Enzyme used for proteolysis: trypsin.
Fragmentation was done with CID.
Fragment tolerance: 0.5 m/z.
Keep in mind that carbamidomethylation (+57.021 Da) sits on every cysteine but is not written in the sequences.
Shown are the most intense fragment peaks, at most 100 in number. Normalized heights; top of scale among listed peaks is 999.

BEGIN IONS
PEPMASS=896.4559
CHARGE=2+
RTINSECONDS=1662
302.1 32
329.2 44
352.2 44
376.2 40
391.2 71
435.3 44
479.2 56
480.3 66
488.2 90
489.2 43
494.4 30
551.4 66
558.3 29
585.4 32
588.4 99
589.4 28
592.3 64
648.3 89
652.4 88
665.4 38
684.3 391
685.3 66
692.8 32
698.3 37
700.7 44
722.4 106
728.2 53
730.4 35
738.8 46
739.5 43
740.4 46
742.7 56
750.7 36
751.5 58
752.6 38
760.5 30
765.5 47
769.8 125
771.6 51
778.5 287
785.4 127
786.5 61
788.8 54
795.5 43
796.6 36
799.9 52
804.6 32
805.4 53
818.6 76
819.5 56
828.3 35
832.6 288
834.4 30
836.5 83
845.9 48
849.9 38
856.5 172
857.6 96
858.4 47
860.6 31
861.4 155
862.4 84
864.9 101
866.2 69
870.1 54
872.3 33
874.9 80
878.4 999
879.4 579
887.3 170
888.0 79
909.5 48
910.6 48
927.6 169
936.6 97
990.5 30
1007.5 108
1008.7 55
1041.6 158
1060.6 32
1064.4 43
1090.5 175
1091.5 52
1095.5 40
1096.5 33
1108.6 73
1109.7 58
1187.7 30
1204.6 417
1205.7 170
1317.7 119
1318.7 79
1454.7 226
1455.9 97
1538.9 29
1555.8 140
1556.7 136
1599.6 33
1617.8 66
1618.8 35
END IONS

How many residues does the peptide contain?
Number of residues: 15.

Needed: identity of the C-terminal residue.
Arginine (R)

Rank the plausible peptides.
HVTHLYNAATPFQHR 99%

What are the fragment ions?
1204.6 y10, 684.3 y5, 778.5 y13^2, 1454.7 y12, 1090.5 b10-H2O, 856.5 y7, 887.3 p-H2O^2, 927.6 y8, 1041.6 y9, 1555.8 y13, 1556.7 y13+i, 785.4 y6, 1317.7 y11, 1007.5 b9, 588.4 b5, 1455.9 y12+i, 936.6 b8, 857.6 y7+i, 1318.7 y11+i, 1108.6 b10, 1617.8 b14, 685.3 y5+i, 786.5 y6+i, 751.5 b6, 1109.7 b10+i, 1091.5 b10-H2O+i, 909.5 y8-H2O, 1618.8 b14+i, 990.5 b9-NH3, 1538.9 y13-NH3, 589.4 b5+i

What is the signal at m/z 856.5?
The identity of the m/z 856.5 peak is y7: the last 7 residues (ATPFQHR), charge 1+.

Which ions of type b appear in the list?
b5, b6, b8, b9, b10 and b14.